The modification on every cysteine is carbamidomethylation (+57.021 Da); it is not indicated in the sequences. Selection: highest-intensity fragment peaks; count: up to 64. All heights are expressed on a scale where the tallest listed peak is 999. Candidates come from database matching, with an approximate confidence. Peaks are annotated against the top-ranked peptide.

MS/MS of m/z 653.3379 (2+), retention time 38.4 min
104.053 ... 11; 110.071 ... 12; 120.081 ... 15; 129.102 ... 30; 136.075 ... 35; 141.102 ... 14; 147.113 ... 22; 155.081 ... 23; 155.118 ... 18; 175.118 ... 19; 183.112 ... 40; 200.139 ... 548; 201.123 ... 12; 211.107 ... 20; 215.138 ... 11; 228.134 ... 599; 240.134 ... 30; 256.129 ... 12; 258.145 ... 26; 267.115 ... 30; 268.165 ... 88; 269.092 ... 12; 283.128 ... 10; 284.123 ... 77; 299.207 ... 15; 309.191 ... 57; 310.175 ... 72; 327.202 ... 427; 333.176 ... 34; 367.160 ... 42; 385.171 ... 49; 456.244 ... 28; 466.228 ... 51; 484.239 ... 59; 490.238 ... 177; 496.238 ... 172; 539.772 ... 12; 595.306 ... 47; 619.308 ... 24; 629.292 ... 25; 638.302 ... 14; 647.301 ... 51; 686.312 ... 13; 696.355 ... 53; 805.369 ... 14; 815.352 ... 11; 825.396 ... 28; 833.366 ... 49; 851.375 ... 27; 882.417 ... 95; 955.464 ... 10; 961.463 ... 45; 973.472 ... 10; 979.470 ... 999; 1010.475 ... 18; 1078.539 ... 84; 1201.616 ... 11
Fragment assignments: 147.113 y1 +K, 333.176 y3 +GE, 496.238 y4 +Y, 595.306 y5 +V, 696.355 y6 +T, 825.396 y7 +E, 882.417 y8 +G, 979.470 y9 +P, 490.238 y9 2+, 1078.539 y10 +V, 539.772 y10 2+, 228.134 b2 +NL, 327.202 b3 +V, 129.102 y1-H2O, 258.145 y2-H2O, 961.463 y9-H2O, 211.107 b2-NH3, 309.191 b3-H2O, 310.175 b3-NH3, 200.139 a2, 299.207 a3, 155.081 PG internal, 183.112 TV-H2O internal, 201.123 TV internal, 284.123 PGE internal, 385.171 PGET internal, 484.239 PGETV internal, 647.301 PGETVY internal, 136.075 imm. Y
Leading candidate: NLVPGETVYGEK
Reliability: 0.99
Modifications: none; Calculated mass: 1304.6612 Da; Mass error: +0.0 ppm; Cleavages seen: 9 of 11; Source protein: rRNA 2'-O-methyltransferase fibrillarin (LOC116297154, A0A6P8I952); Location: 85-96; Precursor neutral mass: 1304.661 Da

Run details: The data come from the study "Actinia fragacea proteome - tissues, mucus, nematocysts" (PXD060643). The sample comes from Actinia fragacea. Sample conditions: material: nematocysts; extract: SDT buffer protein extract, trypsin digest. enzyme=trypsin. Mass spectrometer used: Q Exactive HF.